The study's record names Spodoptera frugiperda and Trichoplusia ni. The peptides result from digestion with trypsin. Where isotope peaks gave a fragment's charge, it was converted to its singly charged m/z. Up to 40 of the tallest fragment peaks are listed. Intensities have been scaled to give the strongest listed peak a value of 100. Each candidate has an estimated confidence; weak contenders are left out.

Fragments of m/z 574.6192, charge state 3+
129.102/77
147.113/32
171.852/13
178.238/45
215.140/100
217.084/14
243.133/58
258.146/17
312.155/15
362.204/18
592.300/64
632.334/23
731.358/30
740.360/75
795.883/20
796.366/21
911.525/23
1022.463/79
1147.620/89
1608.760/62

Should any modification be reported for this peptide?
None to report.

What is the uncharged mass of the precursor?
That works out to 1720.836 Da: (m/z − 1.00728) × 3.

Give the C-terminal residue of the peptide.
K = lysine.

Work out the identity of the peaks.
y1 (147.113), y3 (362.204), y5 (592.300), y9 (1022.463), y13^2 (740.360), y14 (1608.760), b2 (243.133), y1-18 (129.102), y2-17 (258.146), y13-18^2 (731.358), y14-18^2 (795.883), y14-17^2 (796.366), a2 (215.140), internal-ES (217.084)

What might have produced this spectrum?
1) LEESLKDDSLTESQK	99%

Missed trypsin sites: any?
Count: 1. Location: after K6.

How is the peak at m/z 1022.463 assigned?
The peak at m/z 1022.463 belongs to y9, i.e. the last 9 residues (DDSLTESQK), charge 1+.

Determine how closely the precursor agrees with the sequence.
The m/z should be 574.6195 in theory, so the error is -0.5 ppm.